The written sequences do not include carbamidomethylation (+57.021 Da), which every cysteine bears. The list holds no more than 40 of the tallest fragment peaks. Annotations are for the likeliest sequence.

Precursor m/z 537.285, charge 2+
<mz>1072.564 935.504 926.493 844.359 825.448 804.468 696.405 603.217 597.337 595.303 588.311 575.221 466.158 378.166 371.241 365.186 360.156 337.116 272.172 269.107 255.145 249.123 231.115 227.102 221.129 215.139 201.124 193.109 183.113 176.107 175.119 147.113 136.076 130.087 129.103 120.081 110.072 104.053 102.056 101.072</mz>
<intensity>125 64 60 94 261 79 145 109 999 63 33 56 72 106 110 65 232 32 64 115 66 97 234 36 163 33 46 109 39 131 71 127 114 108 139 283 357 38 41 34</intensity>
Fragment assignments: 597.34 (y5) | 120.08 (F immonium) | 825.45 (y7) | 231.12 (b2-H2O) | 360.16 (b3-H2O) | 221.13 (a2) | 696.41 (y6) | 371.24 (y3) | 378.17 (b3) | 249.12 (b2) | 175.12 (y1) | 255.15 (y2-NH3) | 272.17 (y2) | 926.49 (y8) | 102.06 (E immonium) | 227.10 (internal PE)
Shortlist:
1) FTEVPEVPR (confidence 0.99)
Modified residues: none
Elemental formula: C49H76N12O15
Monoisotopic mass: 1072.5553 Da
Bonds covered: 7 of 8
Organism: Trypanosoma brucei

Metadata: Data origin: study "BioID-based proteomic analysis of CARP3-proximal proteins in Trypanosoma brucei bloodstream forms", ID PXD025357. Source organism: Trypanosoma brucei. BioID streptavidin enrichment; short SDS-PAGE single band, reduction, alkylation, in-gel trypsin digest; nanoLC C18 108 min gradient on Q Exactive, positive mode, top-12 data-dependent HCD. The proteins had been digested by trypsin. Data acquired on Q Exactive. Peaks come from MaxQuant's processed lists, in which most multiply charged fragments are given as 1+.